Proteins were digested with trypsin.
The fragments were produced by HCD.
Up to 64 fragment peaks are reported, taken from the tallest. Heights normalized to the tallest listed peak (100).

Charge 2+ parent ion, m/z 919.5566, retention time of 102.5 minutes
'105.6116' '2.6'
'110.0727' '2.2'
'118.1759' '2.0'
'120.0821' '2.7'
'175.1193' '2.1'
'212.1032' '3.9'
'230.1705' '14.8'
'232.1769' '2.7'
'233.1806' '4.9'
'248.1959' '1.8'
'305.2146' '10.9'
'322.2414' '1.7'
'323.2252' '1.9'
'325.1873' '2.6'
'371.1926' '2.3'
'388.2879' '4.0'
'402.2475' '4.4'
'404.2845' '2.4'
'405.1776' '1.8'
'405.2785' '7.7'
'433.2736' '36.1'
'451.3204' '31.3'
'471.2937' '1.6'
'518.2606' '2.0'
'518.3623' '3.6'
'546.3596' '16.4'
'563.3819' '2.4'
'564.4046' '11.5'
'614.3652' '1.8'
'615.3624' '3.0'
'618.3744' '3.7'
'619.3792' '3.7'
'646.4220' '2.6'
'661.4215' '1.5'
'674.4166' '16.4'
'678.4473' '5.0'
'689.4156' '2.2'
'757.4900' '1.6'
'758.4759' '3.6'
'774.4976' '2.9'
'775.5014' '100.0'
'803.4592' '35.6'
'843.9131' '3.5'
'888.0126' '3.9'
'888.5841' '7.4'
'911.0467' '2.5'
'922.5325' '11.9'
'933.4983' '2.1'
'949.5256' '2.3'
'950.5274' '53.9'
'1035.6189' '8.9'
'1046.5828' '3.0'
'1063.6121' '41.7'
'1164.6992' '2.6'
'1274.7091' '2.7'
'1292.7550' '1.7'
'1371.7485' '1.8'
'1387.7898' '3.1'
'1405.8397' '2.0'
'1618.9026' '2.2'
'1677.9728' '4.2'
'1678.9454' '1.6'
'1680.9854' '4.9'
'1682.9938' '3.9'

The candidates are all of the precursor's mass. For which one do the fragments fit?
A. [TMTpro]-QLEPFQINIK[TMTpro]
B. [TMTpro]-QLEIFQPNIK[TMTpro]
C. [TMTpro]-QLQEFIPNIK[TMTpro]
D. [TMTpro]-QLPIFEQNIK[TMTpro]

[TMTpro]-QLQEFIPNIK[TMTpro], listed as C. Tally of matched b and y ions: 9 for A, 11 for B, 16 for C and 9 for D.

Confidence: 99%
Labelled peaks:
120.0821,F immonium
212.1032,PN internal
305.2146,tag ion
325.1873,IPN internal
371.1926,LQE internal
405.1776,QEF internal
405.2785,a(1)+
433.2736,b(1)+
451.3204,y(1)+
518.2606,LQEF internal
518.3623,a(2)+
546.3596,b(2)+
564.4046,y(2)+
646.4220,a(3)+
661.4215,y(3)-NH3+
674.4166,b(3)+
678.4473,y(3)+
757.4900,y(4)-H2O+
758.4759,y(4)-NH3+
775.5014,y(4)+
803.4592,b(4)+
888.5841,y(5)+
911.0467,precursor-NH3++
922.5325,a(5)+
933.4983,b(5)-NH3+
950.5274,b(5)+
1035.6189,a(6)+
1046.5828,b(6)-NH3+
1063.6121,b(6)+
1164.6992,y(7)+
1274.7091,b(8)+
1292.7550,y(8)+
1387.7898,b(9)+
1405.8397,y(9)+